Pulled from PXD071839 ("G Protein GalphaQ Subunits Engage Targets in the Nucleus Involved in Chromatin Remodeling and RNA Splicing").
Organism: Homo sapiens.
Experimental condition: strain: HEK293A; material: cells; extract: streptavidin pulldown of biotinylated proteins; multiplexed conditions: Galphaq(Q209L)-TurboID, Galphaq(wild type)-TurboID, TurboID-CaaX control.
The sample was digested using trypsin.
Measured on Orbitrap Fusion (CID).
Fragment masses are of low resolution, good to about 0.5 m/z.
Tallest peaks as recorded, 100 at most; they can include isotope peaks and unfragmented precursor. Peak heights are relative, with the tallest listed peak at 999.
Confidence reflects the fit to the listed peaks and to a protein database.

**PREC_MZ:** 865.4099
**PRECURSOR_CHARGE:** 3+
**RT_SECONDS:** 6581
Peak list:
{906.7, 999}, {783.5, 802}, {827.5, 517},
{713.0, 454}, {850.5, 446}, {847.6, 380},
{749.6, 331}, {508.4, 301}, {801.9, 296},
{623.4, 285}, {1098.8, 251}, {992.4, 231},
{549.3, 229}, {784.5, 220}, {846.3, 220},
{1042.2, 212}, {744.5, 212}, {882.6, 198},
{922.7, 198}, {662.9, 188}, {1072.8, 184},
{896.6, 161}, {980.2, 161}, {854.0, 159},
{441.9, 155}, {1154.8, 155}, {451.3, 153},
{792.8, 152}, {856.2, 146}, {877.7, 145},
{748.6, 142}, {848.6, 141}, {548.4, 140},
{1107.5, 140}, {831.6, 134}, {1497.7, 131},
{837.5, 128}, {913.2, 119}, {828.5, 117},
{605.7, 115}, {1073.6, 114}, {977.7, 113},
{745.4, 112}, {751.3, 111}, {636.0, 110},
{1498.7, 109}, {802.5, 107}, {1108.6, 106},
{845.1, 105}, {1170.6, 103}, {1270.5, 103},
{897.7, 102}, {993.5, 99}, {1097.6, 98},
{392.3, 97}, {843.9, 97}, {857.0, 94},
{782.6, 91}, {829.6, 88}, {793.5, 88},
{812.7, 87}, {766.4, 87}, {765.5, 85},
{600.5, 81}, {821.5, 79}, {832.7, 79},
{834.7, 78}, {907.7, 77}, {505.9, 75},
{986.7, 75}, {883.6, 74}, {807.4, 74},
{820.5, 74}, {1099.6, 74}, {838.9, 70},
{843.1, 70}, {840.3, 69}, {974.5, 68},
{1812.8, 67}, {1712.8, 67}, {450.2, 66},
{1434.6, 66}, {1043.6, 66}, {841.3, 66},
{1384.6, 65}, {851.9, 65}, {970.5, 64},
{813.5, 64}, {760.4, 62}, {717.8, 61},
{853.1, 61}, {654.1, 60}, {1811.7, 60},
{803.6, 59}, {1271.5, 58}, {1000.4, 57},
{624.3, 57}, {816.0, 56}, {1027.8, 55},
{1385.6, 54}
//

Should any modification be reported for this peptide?
Yes, carbamidomethylation on C19 and a TMTpro tag on K22.

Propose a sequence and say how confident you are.
  TGGAYGEDLGADYNLSQVC[Carbamidomethyl]DGK[TMTpro] | confident

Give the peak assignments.
451.3	y1
508.4	y2
623.4	y3
783.5	y4
392.3	y4++
882.6	y5
441.9	y5++
505.9	y6++
1097.6	y7
549.3	y7++
662.9	y9++
744.5	y10++
801.9	y11++
837.5	y12++
922.7	y14++
980.2	y15++
1154.8	y18++
450.2	b5
751.3	b8
992.4	b11
1107.5	b12
1270.5	b13
636.0	b13++
1384.6	b14
1497.7	b15
749.6	b15++
1712.8	b17
1811.7	b18
906.7	b18++
986.7	b19++
765.5	y4-H2O
766.4	y4-NH3
846.3	b9-H2O
974.5	b11-H2O
977.7	b19-H2O++
624.3	y3 13C
784.5	y4 13C
883.6	y5 13C
1108.6	b12 13C
1271.5	b13 13C
1385.6	b14 13C
1498.7	b15 13C
1812.8	b18 13C